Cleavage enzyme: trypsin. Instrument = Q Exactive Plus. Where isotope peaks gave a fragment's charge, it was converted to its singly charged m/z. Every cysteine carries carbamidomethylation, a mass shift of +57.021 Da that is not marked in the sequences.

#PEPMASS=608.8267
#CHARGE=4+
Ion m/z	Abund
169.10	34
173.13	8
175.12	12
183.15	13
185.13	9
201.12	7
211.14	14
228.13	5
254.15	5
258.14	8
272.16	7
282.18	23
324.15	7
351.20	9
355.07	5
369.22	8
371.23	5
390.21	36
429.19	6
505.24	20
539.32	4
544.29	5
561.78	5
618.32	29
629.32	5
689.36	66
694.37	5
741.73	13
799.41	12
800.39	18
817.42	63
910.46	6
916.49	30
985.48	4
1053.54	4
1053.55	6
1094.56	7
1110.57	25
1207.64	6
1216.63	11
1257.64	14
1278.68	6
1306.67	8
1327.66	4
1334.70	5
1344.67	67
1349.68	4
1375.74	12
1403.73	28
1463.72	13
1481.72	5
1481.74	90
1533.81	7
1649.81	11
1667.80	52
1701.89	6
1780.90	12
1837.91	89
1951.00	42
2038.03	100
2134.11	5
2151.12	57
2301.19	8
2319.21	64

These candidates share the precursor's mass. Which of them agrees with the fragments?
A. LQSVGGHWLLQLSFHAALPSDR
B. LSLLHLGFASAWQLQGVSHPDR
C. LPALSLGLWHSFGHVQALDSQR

C, which is LPALSLGLWHSFGHVQALDSQR. Ion types: b and y; matched: 2 for A, 3 for B and 22 for C.

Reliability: high, 99%
What each peak is: {"y1": 175.12, "y3": 390.21, "y4": 505.24, "y5": 618.32, "y6": 689.36, "y7": 817.42, "y8": 916.49, "y9": 1053.54, "y10": 1110.57, "y11": 1257.64, "y11++": 629.32, "y12": 1344.67, "y13": 1481.72, "y14": 1667.80, "y15": 1780.90, "y16": 1837.91, "y17": 1951.00, "y18": 2038.03, "y19": 2151.12, "y21": 2319.21, "b2": 211.14, "b3": 282.18, "y7-H2O": 799.41, "y7-NH3": 800.39, "y13-H2O": 1463.72, "y14-H2O": 1649.81, "y16-H2O++": 910.46, "y21-H2O": 2301.19, "a2": 183.15, "internal PA": 169.10, "internal LS-CO": 173.13, "internal AL": 185.13, "internal LS": 201.12, "internal VQ": 228.13, "internal ALS-H2O": 254.15, "internal SLG": 258.14, "internal ALS": 272.16, "internal WH": 324.15, "internal PALS": 369.22, "internal LSLG": 371.23, "internal HSFG": 429.19, "internal PALSLG": 539.32}